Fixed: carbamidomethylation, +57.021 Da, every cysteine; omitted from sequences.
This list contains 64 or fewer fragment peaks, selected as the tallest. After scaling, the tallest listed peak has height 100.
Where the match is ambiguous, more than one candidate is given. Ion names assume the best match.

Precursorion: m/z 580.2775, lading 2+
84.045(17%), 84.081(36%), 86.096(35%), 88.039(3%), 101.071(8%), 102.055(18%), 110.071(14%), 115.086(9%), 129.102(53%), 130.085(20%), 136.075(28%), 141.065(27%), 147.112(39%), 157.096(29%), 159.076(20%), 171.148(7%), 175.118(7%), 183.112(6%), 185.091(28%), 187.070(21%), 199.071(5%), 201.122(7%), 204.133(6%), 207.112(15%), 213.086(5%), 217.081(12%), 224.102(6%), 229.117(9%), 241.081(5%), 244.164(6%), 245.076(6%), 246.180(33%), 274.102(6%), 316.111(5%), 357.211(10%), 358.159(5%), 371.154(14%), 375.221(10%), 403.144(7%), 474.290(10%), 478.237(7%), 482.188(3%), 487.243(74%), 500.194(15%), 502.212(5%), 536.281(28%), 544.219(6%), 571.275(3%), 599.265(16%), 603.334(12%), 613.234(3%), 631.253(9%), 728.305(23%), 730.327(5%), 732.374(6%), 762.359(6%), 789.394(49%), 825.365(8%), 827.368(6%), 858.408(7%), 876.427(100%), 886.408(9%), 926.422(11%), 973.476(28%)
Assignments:
- y1, 147.112
- y2, 246.180
- y3, 375.221
- y4, 474.290
- y5, 603.334
- y6, 732.374
- y7, 789.394
- y8, 876.427
- y9, 973.476
- y9++, 487.243
- b2, 187.070
- b4, 371.154
- y1-H2O, 129.102
- y1-NH3, 130.085
- y3-H2O, 357.211
- y8-H2O, 858.408
- y9-H2O++, 478.237
- a2, 159.076
- parent-H2O++, 571.275
- PS-CO internal, 157.096
- PS internal, 185.091
- EV-CO internal, 201.122
- DP internal, 213.086
- EV internal, 229.117
- SGE internal, 274.102
- GEE internal, 316.111
- EEV internal, 358.159
- SGEE internal, 403.144
- PSGEE internal, 500.194
- PSGEEV internal, 599.265
- E-H2O immonium, 84.045
- K-NH3 immonium, 84.081
- D immonium, 88.039
- E immonium, 102.055
Candidate sequences: {"ADPSGEEVEVK": "99%"}
Formula: C48H78N12O21; Theoretical neutral mass: 1158.5404 Da; Bonds covered: 9 of 10; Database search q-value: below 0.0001; Organism: Mytilus edulis; Measured neutral mass: 1158.540 Da; Order not shown by the fragments: A1-D2

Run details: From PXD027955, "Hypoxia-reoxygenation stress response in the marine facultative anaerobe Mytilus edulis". Species of origin: Mytilus edulis. Experimental condition: material: digestive gland mitochondria; extract: phosphoprotein enrichment; treatment: hypoxia-reoxygenation (10 min anoxia, 15 min reoxygenation). Protease for the digest: trypsin. Acquired on Q Exactive.